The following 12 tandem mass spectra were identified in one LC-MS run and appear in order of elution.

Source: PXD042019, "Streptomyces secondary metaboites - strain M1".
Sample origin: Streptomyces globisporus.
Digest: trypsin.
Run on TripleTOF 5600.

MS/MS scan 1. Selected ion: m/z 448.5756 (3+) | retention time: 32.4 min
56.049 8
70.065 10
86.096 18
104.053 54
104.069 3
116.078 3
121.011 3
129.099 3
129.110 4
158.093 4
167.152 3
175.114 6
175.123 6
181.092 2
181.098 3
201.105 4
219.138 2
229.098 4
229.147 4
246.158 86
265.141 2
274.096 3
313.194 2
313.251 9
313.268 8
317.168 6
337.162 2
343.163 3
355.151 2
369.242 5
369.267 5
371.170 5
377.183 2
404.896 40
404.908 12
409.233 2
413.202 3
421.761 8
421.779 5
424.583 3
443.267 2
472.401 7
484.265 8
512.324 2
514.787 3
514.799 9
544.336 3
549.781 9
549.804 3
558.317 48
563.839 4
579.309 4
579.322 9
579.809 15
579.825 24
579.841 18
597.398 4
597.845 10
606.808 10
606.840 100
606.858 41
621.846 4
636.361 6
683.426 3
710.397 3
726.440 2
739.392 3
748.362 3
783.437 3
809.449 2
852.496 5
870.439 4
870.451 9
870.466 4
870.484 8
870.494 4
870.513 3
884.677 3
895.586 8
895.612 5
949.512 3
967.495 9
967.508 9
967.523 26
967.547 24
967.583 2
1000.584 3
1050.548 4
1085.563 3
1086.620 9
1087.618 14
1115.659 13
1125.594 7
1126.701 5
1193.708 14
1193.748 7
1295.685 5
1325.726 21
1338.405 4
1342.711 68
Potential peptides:
  MPSGEIRLVDAR, high, 99%
Ions assigned:
immonium P 70.065
immonium L/I 86.096
immonium M 104.053
y1-17 158.093
y3^2 181.098
a2 201.105
b2 229.098
y2 246.158
b7-18^2 377.183
y11^3 404.896
y7^2 421.761
internal EIRL 512.324
y9^2 514.799
b10^2 549.781
y10-17^2 549.804
y10^2 558.317
y11-18^2 597.845
y11^2 606.840

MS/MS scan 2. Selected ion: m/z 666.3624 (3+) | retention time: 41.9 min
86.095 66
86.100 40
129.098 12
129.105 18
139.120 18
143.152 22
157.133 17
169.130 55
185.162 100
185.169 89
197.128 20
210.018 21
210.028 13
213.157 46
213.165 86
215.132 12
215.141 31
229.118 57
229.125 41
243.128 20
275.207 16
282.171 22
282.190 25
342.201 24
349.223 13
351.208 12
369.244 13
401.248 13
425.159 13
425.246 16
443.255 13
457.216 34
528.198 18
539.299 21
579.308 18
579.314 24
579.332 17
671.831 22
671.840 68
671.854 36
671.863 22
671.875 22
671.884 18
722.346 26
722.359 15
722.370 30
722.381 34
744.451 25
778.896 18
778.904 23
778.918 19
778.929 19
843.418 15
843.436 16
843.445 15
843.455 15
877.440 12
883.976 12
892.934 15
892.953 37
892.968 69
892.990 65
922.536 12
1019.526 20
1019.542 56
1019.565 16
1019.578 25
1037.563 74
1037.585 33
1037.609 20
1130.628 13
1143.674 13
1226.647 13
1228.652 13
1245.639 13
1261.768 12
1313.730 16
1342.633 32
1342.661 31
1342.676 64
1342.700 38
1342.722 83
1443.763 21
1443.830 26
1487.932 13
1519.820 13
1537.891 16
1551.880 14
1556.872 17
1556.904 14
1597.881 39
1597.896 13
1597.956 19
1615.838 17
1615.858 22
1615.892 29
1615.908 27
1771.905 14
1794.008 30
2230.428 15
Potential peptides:
  LVVELTPDEADALGDALKK, fairly high, 90%
Ions assigned:
immonium L/I 86.095
a2 185.162
b2 213.157
y2 275.207
internal VEL 342.201
y13^2 671.840
y14^2 722.370
y7 744.451
y15^2 778.918
y16^2 843.436
y17-18^2 883.976
y17^2 892.968
y12 1245.639
y13 1342.676

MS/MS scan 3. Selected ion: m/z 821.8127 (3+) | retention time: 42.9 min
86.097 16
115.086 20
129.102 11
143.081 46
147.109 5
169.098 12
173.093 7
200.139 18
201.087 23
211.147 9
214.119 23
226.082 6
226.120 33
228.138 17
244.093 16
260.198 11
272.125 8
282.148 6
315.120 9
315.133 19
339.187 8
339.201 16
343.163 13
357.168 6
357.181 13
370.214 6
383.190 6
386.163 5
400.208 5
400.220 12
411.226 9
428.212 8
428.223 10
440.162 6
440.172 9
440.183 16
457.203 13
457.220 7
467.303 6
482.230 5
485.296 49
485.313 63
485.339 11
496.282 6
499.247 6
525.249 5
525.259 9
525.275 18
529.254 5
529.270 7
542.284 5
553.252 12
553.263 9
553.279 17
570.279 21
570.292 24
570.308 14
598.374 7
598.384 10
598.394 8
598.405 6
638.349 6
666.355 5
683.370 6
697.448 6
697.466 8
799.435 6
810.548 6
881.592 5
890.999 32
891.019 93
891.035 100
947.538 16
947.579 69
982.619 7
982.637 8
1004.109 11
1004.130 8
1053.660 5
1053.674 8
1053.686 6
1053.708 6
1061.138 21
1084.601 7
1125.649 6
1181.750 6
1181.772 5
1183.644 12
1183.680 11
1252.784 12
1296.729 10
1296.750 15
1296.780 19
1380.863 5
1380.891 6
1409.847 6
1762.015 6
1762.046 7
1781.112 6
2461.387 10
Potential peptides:
  AAAENIIPTTTGAAKATALVLPQLK, high, 99%
Ions assigned:
immonium L/I 86.097
a2 115.086
y1-18 129.102
b2 143.081
b3 214.119
y2 260.198
internal AAE 272.125
internal AEN 315.133
b4 343.163
internal ENI 357.181
b5-17 440.183
b5 457.203
y4-18 467.303
y4 485.313
b6-17 553.263
b6 570.292
y5 598.394
b7-17 666.355
b7 683.370
y6 697.466
y7 810.548
y8 881.592
y18^2 891.035
y19^2 947.579
y9 982.637
y20^2 1004.109
y10 1053.660
y21^2 1061.138
y22^2 1125.649
y11 1181.772
y12 1252.784
y14 1380.863

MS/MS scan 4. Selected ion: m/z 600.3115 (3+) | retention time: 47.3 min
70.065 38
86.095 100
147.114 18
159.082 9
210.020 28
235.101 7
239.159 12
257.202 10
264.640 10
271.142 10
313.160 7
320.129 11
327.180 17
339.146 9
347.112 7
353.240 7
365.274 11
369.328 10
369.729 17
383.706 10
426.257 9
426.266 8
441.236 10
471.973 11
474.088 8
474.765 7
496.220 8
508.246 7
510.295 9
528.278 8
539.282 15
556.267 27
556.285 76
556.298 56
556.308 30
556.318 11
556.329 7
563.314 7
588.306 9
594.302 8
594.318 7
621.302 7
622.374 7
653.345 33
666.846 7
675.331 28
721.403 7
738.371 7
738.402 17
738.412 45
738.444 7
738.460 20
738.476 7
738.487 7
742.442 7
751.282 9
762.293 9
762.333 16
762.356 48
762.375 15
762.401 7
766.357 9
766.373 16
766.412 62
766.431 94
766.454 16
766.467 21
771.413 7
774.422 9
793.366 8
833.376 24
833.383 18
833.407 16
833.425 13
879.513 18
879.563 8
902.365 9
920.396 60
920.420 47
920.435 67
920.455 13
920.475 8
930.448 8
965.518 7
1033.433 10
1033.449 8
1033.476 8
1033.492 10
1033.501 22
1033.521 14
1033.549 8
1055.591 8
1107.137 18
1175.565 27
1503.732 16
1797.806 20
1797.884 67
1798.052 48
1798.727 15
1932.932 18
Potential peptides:
  DRGIGGPILSASSYFMK, fairly high, 90%
Ions assigned:
immonium P 70.065
immonium L/I 86.095
y1 147.114
b10-18^2 474.765
y9-18^2 508.246
b11-18^2 510.295
b6 556.285
precursor-18^3 594.302
b7 653.345
y6 762.356
b8 766.412
y7 833.383
b9 879.513
y8 920.420
y9 1033.501
b15-18 1503.732

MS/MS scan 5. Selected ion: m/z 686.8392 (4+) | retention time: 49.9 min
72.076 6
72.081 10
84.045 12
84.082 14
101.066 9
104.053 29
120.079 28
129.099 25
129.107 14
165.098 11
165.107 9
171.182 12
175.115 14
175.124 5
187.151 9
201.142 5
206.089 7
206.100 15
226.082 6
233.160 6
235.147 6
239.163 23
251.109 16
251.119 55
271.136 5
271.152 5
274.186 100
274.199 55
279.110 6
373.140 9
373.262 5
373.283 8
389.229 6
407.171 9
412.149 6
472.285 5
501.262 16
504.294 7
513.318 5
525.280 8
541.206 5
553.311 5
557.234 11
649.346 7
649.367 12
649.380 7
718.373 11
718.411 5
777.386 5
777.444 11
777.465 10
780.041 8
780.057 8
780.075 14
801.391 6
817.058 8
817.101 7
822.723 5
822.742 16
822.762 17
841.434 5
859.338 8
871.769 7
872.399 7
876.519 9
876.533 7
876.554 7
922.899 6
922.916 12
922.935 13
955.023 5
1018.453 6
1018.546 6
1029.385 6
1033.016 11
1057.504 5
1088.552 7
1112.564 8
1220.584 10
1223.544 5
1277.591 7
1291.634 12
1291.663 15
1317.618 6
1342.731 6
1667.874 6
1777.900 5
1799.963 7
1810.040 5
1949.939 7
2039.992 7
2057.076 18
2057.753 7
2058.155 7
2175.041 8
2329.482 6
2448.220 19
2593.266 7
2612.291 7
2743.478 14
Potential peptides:
  MFQNADEVQKYVADNDVKFIDVR, high, 99%
Ions assigned:
immonium V 72.081
immonium E-18 84.045
immonium K-17 84.082
immonium M 104.053
immonium F 120.079
a2 251.119
y2 274.186
y6^2 389.229
b3 407.171
y9^2 553.311
y5 649.367
y18^3 718.373
y6 777.465
y20^3 780.057
y21^3 822.742
y14^2 841.434
y22^3 871.769
y7 876.533
y16^2 955.023
y9-17 1088.552
y19^2 1112.564
y11 1291.663
y21-18 2448.220

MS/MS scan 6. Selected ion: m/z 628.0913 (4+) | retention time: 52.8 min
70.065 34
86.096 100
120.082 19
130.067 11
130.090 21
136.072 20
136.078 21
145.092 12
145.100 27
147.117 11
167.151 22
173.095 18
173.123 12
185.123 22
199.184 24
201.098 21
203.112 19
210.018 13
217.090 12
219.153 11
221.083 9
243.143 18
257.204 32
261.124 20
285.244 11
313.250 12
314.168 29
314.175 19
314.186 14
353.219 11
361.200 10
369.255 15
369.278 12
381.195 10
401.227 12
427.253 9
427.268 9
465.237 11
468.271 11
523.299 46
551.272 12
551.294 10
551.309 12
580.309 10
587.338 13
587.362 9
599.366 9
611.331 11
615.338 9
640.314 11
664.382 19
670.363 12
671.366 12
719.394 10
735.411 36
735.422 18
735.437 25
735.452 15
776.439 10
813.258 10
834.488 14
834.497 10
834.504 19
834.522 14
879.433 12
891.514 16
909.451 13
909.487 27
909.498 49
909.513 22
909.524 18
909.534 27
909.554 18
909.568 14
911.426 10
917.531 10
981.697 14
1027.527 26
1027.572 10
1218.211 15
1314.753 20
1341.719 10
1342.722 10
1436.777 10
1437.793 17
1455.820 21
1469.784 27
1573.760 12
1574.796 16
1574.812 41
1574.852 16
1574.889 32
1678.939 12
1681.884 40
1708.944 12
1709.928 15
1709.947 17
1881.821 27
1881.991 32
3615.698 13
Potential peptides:
  SGVHGLLAVTPYYNKPPQEGLLR, fairly high, 90%
Ions assigned:
immonium P 70.065
immonium L/I 86.096
immonium Y 136.078
b4 381.195
b10^2 468.271
a6 523.299
b6 551.294
y5 587.362
b7 664.382
b8 735.411
b9 834.488
y8-18 891.514
y8 909.513
b10-18 917.531
y18-18^2 1027.572
y13 1574.852

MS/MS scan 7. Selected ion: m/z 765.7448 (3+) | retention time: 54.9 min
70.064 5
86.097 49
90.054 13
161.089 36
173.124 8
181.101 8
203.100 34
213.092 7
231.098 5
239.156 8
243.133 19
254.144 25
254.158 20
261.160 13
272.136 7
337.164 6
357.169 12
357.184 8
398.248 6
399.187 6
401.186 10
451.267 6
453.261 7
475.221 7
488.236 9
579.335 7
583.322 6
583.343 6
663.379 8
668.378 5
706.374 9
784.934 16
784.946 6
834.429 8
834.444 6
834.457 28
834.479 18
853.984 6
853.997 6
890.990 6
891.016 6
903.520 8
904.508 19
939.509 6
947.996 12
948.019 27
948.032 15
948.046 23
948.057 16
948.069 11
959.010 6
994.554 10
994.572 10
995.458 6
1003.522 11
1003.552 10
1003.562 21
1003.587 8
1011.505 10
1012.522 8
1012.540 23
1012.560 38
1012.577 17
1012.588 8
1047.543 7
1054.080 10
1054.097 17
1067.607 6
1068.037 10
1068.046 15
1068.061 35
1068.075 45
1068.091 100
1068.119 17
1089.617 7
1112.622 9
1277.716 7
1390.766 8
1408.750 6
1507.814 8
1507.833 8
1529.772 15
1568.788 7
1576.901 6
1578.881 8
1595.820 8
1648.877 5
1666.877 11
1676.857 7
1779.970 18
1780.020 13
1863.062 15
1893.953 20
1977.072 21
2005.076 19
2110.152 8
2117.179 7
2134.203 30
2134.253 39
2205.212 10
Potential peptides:
  ASLENLVAAAREIRAELPTEAA, fairly high, 90%
Ions assigned:
immonium P 70.064
immonium L/I 86.097
y1 90.054
y2 161.089
internal PTEA 399.187
y5 488.236
y15^2 784.934
y16^2 834.457
y17^2 890.990
b17^2 904.508
y18-17^2 939.509
y18^2 948.019
b19-18^2 994.554
y19-18^2 1003.522
b19^2 1003.552
y19^2 1012.540
b20^2 1068.075
y21^2 1112.622
y13-18 1408.750

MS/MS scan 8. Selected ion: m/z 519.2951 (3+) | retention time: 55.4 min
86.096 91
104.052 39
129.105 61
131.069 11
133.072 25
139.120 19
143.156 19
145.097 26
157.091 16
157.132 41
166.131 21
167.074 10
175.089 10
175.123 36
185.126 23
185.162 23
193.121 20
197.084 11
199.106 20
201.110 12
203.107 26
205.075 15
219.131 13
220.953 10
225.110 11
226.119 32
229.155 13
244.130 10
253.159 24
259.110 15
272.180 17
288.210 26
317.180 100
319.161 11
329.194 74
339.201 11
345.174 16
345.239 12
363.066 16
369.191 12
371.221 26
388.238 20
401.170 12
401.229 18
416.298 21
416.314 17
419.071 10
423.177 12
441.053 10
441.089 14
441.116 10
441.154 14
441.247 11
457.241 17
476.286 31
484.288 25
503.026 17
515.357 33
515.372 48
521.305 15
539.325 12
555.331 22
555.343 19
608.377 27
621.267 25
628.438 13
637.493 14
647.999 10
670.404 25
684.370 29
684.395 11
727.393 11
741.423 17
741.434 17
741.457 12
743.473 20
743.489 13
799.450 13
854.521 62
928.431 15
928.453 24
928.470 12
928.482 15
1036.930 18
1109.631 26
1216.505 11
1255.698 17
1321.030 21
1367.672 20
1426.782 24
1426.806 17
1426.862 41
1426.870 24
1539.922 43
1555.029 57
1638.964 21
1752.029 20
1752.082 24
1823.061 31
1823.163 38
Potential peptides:
  VRDLAEEDLVKIR, fairly high, 90%
Ions assigned:
immonium L/I 86.096
y3 416.298
b4 484.288
y4 515.372
b5 555.331
y5 628.438
b6 684.370
y6 743.473
y7-18 854.521
b8 928.431

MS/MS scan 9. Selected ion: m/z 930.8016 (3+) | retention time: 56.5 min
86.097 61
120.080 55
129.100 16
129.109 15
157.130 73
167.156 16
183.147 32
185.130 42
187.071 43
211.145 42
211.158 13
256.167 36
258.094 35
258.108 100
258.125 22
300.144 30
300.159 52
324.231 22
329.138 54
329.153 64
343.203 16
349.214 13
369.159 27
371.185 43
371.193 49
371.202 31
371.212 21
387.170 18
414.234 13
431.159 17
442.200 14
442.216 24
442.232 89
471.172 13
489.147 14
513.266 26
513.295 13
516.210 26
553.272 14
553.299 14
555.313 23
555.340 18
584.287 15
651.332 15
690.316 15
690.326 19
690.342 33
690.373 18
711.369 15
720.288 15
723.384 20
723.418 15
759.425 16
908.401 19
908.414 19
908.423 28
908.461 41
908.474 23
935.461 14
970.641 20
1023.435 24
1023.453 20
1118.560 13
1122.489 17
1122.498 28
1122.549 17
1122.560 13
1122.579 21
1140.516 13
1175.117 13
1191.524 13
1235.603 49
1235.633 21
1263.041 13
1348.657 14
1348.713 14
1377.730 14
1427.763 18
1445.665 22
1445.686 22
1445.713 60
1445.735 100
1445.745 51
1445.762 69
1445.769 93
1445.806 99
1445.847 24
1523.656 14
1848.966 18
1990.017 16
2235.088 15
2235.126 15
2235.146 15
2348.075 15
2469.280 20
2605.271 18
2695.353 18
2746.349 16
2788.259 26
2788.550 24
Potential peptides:
  AIDAAIAADEEGFAPLLVDFAHSYGAR, high, 99%
Ions assigned:
immonium L/I 86.097
immonium F 120.080
b2 185.130
internal AAI 256.167
internal DAA 258.108
b3 300.159
internal PLL 324.231
b4 371.193
a5 414.234
b5 442.232
y5 553.272
b6 555.313
y6 690.326
y13^2 723.384
y8 908.423
y9 1023.453
y10 1122.549
y11 1235.603
y12 1348.713
y13-18 1427.763
y13 1445.762

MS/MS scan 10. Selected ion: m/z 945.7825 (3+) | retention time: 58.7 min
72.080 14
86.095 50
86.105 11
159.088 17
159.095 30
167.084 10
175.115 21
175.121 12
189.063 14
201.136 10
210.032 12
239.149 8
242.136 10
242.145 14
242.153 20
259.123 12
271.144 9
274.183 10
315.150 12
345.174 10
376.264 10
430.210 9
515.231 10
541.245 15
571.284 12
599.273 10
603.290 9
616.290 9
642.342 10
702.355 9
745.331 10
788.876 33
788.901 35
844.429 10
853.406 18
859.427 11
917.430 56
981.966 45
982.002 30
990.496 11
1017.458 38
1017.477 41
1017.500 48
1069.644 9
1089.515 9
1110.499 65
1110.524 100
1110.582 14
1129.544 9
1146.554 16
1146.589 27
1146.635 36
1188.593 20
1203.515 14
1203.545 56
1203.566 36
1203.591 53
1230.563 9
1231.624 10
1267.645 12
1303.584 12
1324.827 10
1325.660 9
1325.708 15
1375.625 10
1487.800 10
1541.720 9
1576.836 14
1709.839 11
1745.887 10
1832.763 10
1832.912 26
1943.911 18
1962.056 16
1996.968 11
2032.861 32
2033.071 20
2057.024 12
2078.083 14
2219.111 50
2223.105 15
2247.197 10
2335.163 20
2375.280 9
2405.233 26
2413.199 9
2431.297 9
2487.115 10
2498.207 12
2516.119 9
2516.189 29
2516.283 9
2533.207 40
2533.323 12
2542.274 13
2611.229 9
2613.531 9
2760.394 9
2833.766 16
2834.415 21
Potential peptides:
  GMIQWWAEGAEPAFDRWTEWAAAR, fairly high, 90%
Ions assigned:
immonium L/I 86.095
y1 175.121
b4 430.210
b5-17 599.273
b5 616.290
y13^2 788.876
y14^2 853.406
y16^2 917.430
y17^2 981.966
y8 990.496
y18^2 1017.477
y19^2 1110.524
y9-17 1129.544
y9 1146.589
y20^2 1203.566
y21-18 2516.119

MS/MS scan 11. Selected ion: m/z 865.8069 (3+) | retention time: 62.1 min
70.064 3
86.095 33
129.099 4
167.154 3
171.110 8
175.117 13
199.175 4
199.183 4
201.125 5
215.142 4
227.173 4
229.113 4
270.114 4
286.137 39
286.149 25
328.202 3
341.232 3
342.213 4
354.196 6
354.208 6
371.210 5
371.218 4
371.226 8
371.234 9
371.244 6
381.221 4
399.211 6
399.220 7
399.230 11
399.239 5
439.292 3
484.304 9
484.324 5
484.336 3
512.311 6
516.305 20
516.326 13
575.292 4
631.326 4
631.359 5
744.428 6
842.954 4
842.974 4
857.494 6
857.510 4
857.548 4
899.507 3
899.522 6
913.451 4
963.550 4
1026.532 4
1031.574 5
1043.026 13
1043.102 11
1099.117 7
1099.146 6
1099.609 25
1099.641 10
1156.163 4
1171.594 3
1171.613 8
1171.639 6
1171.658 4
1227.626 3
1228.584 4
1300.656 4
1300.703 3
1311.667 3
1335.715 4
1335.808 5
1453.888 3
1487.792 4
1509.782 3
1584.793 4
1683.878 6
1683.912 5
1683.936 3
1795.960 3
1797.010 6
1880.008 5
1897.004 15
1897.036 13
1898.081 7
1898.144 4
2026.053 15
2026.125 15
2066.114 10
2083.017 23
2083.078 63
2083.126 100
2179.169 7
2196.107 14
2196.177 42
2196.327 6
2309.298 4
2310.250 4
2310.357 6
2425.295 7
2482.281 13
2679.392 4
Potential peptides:
  LGDLLGETLVRQEGQELLDLVER, high, 99%
Ions assigned:
immonium L/I 86.095
b2 171.110
y1 175.117
b3 286.137
y2-18 286.149
a4 371.226
b4 399.220
b5 512.311
y4 516.305
y5 631.326
y6 744.428
y7 857.510
y10 1171.639
y11 1300.656
y13 1584.793
y14 1683.912
y15 1797.010
y16-18 1880.008
y18-18 2066.114
y19-18 2179.169
y20 2310.250
y21 2425.295
y22 2482.281

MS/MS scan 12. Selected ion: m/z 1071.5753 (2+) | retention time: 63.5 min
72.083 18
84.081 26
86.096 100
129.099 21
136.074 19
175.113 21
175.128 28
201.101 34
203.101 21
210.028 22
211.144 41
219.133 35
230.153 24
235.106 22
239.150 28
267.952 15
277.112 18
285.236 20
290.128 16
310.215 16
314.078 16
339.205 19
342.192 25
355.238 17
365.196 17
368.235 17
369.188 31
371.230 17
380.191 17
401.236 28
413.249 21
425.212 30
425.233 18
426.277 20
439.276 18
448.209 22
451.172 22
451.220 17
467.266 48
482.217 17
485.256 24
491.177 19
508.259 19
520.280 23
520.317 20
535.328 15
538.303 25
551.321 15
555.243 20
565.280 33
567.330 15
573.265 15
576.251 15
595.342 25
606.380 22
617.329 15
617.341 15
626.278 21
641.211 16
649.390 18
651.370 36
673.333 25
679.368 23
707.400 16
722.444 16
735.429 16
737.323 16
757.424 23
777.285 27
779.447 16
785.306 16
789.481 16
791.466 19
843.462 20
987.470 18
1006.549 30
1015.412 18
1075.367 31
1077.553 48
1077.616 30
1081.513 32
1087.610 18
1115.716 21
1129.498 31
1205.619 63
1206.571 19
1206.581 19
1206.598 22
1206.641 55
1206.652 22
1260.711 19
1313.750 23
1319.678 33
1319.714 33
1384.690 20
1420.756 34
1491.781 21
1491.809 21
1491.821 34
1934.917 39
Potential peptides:
  AAGPAGLLATLEASGALLASMTR, fairly high, 90%
Ions assigned:
immonium L/I 86.096
b6 425.212
b7-18 520.280
b7 538.303
y5 565.280
b8 651.370
y10 1006.549
y11 1077.553
y12 1206.598
y13 1319.714
y14 1420.756
y15 1491.781